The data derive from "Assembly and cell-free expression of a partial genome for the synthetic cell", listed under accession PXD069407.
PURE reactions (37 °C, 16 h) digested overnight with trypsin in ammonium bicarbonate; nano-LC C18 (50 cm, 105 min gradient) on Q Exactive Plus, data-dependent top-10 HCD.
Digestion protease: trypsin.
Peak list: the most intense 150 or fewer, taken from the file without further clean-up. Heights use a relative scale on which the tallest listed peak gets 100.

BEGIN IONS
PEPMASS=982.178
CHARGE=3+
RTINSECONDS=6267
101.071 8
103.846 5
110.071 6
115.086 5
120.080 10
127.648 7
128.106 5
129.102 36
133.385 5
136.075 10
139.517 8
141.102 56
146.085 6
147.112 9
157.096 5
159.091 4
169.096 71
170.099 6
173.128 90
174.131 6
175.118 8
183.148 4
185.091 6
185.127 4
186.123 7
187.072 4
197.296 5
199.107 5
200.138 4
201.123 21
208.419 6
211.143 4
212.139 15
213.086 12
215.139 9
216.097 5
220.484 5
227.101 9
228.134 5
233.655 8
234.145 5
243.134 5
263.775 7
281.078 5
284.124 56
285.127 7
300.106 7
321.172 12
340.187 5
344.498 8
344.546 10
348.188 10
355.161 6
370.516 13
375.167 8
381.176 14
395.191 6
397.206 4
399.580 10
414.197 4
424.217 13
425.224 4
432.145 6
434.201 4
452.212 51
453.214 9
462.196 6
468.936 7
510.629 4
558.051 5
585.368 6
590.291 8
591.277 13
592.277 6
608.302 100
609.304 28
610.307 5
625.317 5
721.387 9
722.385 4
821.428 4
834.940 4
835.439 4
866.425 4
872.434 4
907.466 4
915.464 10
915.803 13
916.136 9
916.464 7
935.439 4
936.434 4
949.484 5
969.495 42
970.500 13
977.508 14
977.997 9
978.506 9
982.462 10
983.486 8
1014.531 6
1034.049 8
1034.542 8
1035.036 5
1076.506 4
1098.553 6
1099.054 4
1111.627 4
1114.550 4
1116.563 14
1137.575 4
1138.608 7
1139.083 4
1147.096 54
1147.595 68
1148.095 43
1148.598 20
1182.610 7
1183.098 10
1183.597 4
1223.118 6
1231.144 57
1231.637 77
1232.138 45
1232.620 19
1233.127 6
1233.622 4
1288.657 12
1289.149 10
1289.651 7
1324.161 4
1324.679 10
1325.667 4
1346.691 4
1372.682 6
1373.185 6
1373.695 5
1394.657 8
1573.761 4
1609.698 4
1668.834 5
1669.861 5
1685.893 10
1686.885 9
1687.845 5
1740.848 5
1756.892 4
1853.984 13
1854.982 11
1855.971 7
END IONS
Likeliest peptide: SIPADPAPELGLDTSRPIMYVLPYNSK
Estimated probability: 0.99
Alternative assignments: none close
Elemental formula: C133H210N32O41S; Calculated monoisotopic mass: 2943.5052 Da; Explained intensity: 58%; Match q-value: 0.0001; Measured neutral mass: 2943.512 Da; Stretches of unproven order: S1-I2, G11-D13, T14-R16, P17-I18, M19-V21, P23-Y24
Peak assignments: y1 (147.11), y2 (234.15), y3 (348.19), y5 (608.30), y6 (721.39), y9 (1114.55), y11 (1324.68), y14 2+ (834.94), y17 2+ (977.51), y18 2+ (1034.05), y19 2+ (1098.55), y20 2+ (1147.10), y21 2+ (1182.61), y22 2+ (1231.14), y23 2+ (1288.66), y24 2+ (1324.16), y25 2+ (1372.68), y25 3+ (915.46), b2 (201.12), y1-H2O (129.10), y5-H2O (590.29), y5-NH3 (591.28), b18-NH3 2+ (907.47), a2 (173.13), int PAD (284.12), int PEL (340.19), int ADPA (355.16), int PYN (375.17), int PADP (381.18), int PAPE (395.19), int IPAD (397.21), int PADPA (452.21), int PYNS (462.20), int PELGLD (625.32), immonium Y (136.08), a2 iso1 (174.13), int PAD iso1 (285.13), int PADPA iso1 (453.21), y5-NH3 iso1 (592.28), y5 iso1 (609.30), y5 iso2 (610.31), y6 iso1 (722.39), y14 2+ iso1 (835.44), y25 3+ iso1 (915.80), y25 3+ iso2 (916.14), y25 3+ iso3 (916.46), y18 2+ iso1 (1034.54), y18 2+ iso2 (1035.04), y19 2+ iso1 (1099.05), y20 2+ iso1 (1147.60), y20 2+ iso2 (1148.10), y20 2+ iso3 (1148.60), y22 2+ iso1 (1231.64), y22 2+ iso2 (1232.14), y23 2+ iso1 (1289.15), y23 2+ iso2 (1289.65), y25 2+ iso1 (1373.19), y25 2+ iso2 (1373.70)